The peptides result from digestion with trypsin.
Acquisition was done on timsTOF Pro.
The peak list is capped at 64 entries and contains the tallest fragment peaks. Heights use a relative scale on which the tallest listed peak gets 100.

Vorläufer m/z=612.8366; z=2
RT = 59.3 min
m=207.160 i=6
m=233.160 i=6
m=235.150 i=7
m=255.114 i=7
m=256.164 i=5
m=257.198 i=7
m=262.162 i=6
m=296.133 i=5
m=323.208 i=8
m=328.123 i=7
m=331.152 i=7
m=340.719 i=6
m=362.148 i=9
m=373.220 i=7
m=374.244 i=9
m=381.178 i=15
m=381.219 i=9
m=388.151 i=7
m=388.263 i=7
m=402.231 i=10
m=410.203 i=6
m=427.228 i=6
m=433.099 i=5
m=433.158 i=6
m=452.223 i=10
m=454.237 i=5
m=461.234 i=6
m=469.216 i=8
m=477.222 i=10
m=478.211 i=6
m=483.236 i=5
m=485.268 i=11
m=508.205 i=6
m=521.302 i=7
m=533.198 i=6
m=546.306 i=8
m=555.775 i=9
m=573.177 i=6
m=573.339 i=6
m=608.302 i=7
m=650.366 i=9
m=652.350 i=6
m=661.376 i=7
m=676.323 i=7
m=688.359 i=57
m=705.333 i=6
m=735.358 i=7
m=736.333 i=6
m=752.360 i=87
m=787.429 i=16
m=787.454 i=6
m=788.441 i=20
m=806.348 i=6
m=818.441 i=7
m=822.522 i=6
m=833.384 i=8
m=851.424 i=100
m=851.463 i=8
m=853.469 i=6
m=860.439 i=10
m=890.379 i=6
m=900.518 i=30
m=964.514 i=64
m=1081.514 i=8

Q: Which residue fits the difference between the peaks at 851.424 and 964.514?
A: For a gap of 113.090, the match is leucine or isoleucine (L/I), with residue mass 113.084.

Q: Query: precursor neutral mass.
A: A neutral mass of 1223.659 Da follows from (m/z − 1.00728) × 2.

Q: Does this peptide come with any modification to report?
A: Yes, it is modified: oxidation on M9.

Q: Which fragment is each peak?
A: 381.178 y3; 608.302 y5; 752.360 y7; 851.424 y8; 964.514 y9; 374.244 b3; 688.359 y7-CH4SO; 787.429 y8-CH4SO; 900.518 y9-CH4SO

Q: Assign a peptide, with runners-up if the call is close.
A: FIIVGSQVM[Oxidation]SK (0.99)

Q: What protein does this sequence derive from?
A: Mitochondrial import inner membrane translocase subunit tim16 (pam16, Q9C1W5), residues 10 to 20.

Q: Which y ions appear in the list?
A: y3, y5, y7, y8 and y9.

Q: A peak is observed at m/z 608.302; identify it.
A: m/z 608.302, ion y5, the last 5 residues (QVMSK), charge 1+.

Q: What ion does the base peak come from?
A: At m/z 851.424 the ion is y8, which denotes the last 8 residues (VGSQVMSK), charge 1+.